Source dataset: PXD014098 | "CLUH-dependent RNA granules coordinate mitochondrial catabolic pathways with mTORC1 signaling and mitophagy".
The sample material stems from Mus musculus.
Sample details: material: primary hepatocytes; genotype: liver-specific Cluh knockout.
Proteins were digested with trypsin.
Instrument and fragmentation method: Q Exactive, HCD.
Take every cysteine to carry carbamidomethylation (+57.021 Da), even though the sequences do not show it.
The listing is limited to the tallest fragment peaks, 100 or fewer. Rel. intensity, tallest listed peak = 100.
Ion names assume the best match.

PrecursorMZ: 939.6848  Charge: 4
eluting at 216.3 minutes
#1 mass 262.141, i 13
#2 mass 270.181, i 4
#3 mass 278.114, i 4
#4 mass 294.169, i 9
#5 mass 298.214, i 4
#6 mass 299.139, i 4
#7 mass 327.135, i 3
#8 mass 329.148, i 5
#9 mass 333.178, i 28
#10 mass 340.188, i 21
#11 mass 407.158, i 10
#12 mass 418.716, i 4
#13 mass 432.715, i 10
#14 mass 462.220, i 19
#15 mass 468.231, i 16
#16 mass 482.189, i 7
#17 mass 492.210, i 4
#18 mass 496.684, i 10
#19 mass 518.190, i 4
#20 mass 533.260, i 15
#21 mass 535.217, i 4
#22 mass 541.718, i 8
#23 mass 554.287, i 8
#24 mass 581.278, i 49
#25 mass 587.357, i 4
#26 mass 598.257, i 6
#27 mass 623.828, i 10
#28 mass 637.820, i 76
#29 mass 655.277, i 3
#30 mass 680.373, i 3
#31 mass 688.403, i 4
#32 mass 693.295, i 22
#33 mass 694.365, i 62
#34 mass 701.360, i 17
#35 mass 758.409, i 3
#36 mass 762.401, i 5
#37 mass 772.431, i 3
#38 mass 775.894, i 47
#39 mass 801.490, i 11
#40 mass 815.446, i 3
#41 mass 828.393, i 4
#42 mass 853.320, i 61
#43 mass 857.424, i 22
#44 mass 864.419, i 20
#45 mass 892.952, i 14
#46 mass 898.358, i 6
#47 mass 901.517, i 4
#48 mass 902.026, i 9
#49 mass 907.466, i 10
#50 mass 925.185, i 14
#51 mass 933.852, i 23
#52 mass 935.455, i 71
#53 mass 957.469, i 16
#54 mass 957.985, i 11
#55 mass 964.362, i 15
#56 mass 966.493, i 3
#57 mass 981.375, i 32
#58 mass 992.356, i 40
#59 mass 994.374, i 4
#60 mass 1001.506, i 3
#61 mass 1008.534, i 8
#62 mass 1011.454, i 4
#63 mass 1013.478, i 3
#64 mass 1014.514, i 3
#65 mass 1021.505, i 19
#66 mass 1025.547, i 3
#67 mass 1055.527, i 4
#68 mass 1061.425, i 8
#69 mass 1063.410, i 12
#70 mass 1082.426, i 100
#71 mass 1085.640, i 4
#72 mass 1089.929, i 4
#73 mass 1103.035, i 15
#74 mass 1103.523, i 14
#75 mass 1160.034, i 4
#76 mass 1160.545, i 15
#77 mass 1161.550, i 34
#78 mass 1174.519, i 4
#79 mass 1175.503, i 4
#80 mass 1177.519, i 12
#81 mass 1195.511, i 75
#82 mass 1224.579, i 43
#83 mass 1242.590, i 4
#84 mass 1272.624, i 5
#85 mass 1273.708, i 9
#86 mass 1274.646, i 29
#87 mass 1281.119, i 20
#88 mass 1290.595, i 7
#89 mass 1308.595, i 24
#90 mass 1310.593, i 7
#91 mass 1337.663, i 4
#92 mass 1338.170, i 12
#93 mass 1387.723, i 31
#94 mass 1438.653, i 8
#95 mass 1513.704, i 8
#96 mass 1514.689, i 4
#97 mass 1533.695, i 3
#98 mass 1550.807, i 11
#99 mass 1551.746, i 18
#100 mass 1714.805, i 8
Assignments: 262.141 [y2], 278.114 [internal YN], 294.169 [b2], 299.139 [internal YY-CO], 327.135 [internal YY], 329.148 [internal AEQ], 333.178 [y3], 340.188 [internal PEL], 407.158 [internal YNE], 432.715 [b6²⁺], 462.220 [y4], 468.231 [b7²⁺], 482.189 [y8-H2O²⁺], 492.210 [internal YAEQ], 533.260 [y5], 535.217 [internal EQYN], 541.718 [y9²⁺], 554.287 [b4], 581.278 [b9²⁺], 598.257 [y10²⁺], 637.820 [b10²⁺], 693.295 [y6], 694.365 [b11²⁺], 701.360 [b5], 775.894 [b12²⁺], 853.320 [y7], 857.424 [b13²⁺], 864.419 [b6], 892.952 [b14²⁺], 907.466 [a7], 935.455 [b7], 957.469 [b15²⁺], 964.362 [y8-NH3], 981.375 [y8], 1014.514 [b8-H2O], 1021.505 [b16²⁺], 1082.426 [y9], 1103.035 [b17²⁺], 1160.034 [b18²⁺], 1161.550 [b9], 1177.519 [y10-H2O], 1195.511 [y10], 1224.579 [b19²⁺], 1274.646 [b10], 1281.119 [b20²⁺], 1290.595 [y11-H2O], 1308.595 [y11], 1337.663 [b21²⁺], 1338.170 [b21²⁺ iso1], 1387.723 [b11], 1533.695 [y13-H2O], 1550.807 [b12]
Interpretation: RHPYFYAPELLYYAEQYNEILTQCCAEADK
Confidence in the match: almost certain, 99%
Modifications: only the fixed ones; Calculated monoisotopic mass: 3754.7072 Da; Error: +0.8 ppm; Share of listed intensity explained: 77%; Bond coverage: 25 of 29; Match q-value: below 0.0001; Protein match: Albumin (Alb, P07724); Position in protein: 169-198; Neutral mass: 3754.710 Da; Residues the ladder does not order: R1-H2, P3-Y4, P8-E9, D29-K30